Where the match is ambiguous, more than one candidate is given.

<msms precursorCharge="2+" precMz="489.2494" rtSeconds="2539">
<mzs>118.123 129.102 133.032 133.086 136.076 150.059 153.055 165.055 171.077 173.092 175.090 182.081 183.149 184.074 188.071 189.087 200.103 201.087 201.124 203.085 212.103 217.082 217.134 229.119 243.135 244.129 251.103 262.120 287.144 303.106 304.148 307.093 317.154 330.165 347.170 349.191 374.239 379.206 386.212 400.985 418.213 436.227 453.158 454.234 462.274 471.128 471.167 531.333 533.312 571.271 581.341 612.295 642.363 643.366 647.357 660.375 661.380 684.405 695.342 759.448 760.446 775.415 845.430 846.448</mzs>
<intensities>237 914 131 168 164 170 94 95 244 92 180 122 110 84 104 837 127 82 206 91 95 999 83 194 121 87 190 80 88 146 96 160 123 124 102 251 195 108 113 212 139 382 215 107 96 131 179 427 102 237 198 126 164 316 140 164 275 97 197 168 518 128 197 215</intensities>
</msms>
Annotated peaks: 349.191 is y3; 846.448 is y8; 175.090 is a2; 150.059 is y1; 647.357 is y6; 775.415 is y7; 379.206 is b7++; 533.312 is y5; 462.274 is y4; 203.085 is b2
Peptide call: MAQNAIKAM
P(correct): 90%
Elemental formula: C40H72N12O12S2; Theoretical neutral mass: 976.4834 Da; Intensity explained: 12%; Bonds covered: 8 of 8; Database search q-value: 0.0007; Source protein: CUGBP Elav-like family member 2 (CELF2, O95319); Position in protein: 184-192; Measured neutral mass: 976.484 Da

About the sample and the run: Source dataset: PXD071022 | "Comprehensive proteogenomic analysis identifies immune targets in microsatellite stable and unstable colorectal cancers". Biological source: Homo sapiens. Sample details: material: primary tumor tissue (sigmoid colon); clinical group: colon adenocarcinoma; extract: HLA class I peptides (W6/32 immunoprecipitation). Protease treatment was omitted before the peptides were measured. Recorded on Orbitrap Ascend.